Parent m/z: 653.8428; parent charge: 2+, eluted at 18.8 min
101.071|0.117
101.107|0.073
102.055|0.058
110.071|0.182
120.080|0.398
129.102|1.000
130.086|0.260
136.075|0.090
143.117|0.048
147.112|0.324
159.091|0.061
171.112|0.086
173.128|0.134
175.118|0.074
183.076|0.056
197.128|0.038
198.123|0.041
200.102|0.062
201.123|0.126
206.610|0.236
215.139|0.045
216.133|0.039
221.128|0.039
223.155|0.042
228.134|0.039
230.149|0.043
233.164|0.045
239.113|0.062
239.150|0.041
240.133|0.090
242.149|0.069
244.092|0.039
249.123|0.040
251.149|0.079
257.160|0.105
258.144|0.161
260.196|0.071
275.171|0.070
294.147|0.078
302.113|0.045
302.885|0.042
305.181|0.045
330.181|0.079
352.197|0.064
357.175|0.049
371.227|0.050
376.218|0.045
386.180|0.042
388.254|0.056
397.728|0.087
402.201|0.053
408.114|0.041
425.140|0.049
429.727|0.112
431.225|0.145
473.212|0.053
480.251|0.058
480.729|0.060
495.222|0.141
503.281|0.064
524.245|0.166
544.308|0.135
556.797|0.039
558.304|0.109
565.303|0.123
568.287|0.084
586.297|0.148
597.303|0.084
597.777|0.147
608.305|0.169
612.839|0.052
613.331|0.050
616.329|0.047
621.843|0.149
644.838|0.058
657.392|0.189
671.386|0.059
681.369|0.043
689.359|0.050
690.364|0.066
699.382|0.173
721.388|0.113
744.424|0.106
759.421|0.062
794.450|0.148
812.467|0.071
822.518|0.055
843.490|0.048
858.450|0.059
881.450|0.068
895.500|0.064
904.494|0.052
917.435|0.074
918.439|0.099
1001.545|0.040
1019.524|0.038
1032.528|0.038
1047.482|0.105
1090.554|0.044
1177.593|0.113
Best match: ISFTHIISNM[Oxidation]K (prob. 0.99)
Modifications: oxidation on M10; Formula: C58H95N15O17S; Calculated mass: 1305.6751 Da; Error: -3.1 ppm; Bonds covered: 9 of 10; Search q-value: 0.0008; Protein match: Small ribosomal subunit protein mS31 (Mrps31, Q61733); Measured neutral mass: 1305.671 Da; Residues whose order the peaks leave open: S8-N9
Fragment assignments: {"129.102": "y1-H2O", "120.080": "imm. F", "147.112": "y1", "130.086": "y1-NH3", "657.392": "y6-CH4SO", "110.071": "imm. H", "699.382": "b6", "608.305": "y5", "621.843": "parent-CH4SO++", "586.297": "b5", "794.450": "b7-H2O", "431.225": "b4-H2O", "495.222": "y4", "544.308": "y5-CH4SO", "173.128": "a2", "201.123": "b2", "565.303": "y10-CH4SO++", "721.388": "y6", "429.727": "y7++", "558.304": "a5", "397.728": "b7-H2O++", "597.303": "y10++", "568.287": "b5-H2O", "330.181": "b3-H2O", "294.147": "y2", "101.107": "imm. K", "812.467": "b7", "352.197": "int THI", "895.500": "y8-CH4SO", "671.386": "a6", "858.450": "y7", "480.251": "y8++", "644.838": "parent-H2O++", "473.212": "int SFTH", "230.149": "y2-CH4SO", "681.369": "b6-H2O", "386.180": "int FTH"}

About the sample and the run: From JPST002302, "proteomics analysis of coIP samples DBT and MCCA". Organism(s): Mus musculus. The sample: genotype: wild type; treatment: anti-MCCA antibody pull-down. Proteolysis was carried out with trypsin. How were the spectra acquired? On Q Exactive, using HCD.